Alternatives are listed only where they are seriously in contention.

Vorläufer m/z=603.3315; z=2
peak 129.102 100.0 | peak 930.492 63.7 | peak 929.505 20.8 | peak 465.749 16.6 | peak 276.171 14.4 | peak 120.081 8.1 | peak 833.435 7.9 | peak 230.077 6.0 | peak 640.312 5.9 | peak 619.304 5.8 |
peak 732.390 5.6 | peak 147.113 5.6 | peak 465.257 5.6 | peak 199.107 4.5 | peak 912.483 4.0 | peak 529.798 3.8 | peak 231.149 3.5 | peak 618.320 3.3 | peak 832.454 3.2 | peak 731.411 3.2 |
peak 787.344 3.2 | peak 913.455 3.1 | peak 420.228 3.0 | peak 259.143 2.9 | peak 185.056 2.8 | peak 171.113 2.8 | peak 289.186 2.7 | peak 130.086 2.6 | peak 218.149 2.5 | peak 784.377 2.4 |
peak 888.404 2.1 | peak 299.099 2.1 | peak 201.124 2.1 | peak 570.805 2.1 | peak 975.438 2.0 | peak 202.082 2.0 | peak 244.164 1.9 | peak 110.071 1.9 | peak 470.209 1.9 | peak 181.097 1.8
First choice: FKPTLSQQQ[+0.9840]K
Certainty: tentative
Next best: FKPTLSQ[+0.9840]QQK, doubtful; FKPTLSQQ[+0.9840]QK, doubtful
Organism: Homo sapiens
Precursor neutral mass: 1204.648 Da
Explained peaks (top candidate): 120.081 is imm. F | 129.102 is y1-18 | 130.086 is y1-17 | 147.113 is y1 | 171.113 is internal-PT-28 | 181.097 is internal-PT-18 | 199.107 is internal-PT | 201.124 is internal-LS | 259.143 is b2-17 | 276.171 is b2 | 465.749 is b8(2+) | 529.798 is y9(2+) | 619.304 is y5 | 732.390 is y6 | 833.435 is y7 | 912.483 is b8-18 | 913.455 is y8-17 | 930.492 is b8

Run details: Sample organism: Homo sapiens. Proteins were cut into peptides with trypsin. Tandem mass spectra were obtained by HCD.